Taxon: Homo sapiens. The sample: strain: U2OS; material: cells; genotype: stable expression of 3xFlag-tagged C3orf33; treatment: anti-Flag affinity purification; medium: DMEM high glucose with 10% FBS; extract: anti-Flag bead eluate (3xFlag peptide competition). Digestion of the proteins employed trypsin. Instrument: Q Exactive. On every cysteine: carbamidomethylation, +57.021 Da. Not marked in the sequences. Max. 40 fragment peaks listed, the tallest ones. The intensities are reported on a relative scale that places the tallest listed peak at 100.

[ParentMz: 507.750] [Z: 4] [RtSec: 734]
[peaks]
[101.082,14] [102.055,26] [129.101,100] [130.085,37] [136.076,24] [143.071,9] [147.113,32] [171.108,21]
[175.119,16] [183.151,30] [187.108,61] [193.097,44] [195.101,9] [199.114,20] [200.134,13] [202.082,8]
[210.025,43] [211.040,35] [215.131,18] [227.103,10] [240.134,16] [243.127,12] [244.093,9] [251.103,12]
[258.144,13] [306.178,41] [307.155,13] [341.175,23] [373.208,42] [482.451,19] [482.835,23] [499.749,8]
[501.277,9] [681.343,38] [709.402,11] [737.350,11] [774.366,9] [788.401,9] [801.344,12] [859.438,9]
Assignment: TPLEKEEAENQEEKPEK, 0.60
What each peak is: imm E (102.06) | y1-H2O (129.10) | y1-NH3 (130.09) | y1 (147.11) | y3 2+ (187.11) | y2-H2O (258.14) | b6-NH3 2+ (341.18) | y3 (373.21) | b6-NH3 (681.34)